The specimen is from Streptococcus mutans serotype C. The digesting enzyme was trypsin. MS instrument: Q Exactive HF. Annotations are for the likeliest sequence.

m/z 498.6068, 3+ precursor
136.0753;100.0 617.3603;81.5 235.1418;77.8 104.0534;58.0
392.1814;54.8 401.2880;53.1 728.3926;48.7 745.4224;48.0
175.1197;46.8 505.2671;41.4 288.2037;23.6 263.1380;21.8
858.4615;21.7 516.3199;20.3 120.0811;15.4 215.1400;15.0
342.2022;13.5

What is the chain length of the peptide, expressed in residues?
A total of 12 residues.

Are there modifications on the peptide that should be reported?
No modifications to list.

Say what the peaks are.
[(104.0534, "imm(M)"), (136.0753, "imm(Y)"), (175.1197, "y1"), (235.1418, "a2"), (263.1380, "b2"), (288.2037, "y2"), (342.2022, "int. VEL"), (392.1814, "b3"), (401.2880, "y3"), (505.2671, "b4"), (516.3199, "y4"), (617.3603, "y5"), (728.3926, "y6-NH3"), (745.4224, "y6"), (858.4615, "y7-H2O")]

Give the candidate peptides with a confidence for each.
YVELIMQTDIIR
Conf.: firm